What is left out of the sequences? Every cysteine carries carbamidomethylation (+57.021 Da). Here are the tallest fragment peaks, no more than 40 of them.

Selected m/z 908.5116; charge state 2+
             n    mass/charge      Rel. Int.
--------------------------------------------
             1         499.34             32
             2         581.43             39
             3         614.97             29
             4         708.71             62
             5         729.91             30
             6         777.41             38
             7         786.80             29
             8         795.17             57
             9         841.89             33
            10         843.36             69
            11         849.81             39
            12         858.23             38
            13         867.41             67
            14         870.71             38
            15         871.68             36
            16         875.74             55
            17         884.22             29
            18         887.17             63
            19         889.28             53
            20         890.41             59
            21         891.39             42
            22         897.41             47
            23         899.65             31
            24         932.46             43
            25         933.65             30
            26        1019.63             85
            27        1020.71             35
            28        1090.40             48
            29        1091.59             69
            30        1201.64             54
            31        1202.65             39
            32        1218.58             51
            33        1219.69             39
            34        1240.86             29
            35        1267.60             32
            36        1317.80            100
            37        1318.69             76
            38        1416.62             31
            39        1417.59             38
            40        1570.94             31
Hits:
1. NLTAVVQASGSSLDKVVK (0.99)
Modified residues: none
Formula: C78H138N22O27
Theoretical neutral mass: 1815.0102 Da
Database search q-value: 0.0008
Taxon: Serendipita vermifera
Precursor neutral mass: 1815.009 Da
Matched peaks: 875.74 y8; 932.46 y9; 1019.63 y10; 1090.40 y11; 1218.58 y12; 1317.80 y13; 1416.62 y14; 795.17 y16^2; 499.34 b5; 884.22 b9; 1570.94 b16; 899.65 precursor-H2O^2; 933.65 y9 13C; 1020.71 y10 13C; 1219.69 y12 13C; 1318.69 y13 13C

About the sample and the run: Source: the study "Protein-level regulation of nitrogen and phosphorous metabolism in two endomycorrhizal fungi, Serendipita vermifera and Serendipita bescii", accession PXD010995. The sample under study is from Serendipita vermifera MAFF 305830. Conditions of this sample: method: 2D LC-MS/MS, LTQ Orbitrap. Proteins were digested with trypsin. Fragment m/z values are accurate only to about 0.5.